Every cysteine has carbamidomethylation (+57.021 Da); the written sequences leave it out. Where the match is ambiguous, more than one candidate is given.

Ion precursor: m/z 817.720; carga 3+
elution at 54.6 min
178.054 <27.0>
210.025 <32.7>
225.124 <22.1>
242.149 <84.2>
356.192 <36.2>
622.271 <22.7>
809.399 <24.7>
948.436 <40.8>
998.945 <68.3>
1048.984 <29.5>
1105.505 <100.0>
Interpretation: LQNVTSAEDGSGPSKSTAVDDSASK
Confidence: 60%
Precursor neutral mass: 2450.138 Da
Labelled peaks:
m/z 1105.505: y23^2
m/z 242.149: b2
m/z 998.945: y21^2
m/z 948.436: y20^2
m/z 356.192: b3
m/z 622.271: y6
m/z 225.124: b2-NH3

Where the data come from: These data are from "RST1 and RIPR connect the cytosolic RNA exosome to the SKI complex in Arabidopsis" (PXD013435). The sample analysed here came from Arabidopsis thaliana. Conditions of this sample: strain: Col-0; material: flower buds. The enzyme used for digestion was trypsin. Instrument of acquisition: Q Exactive.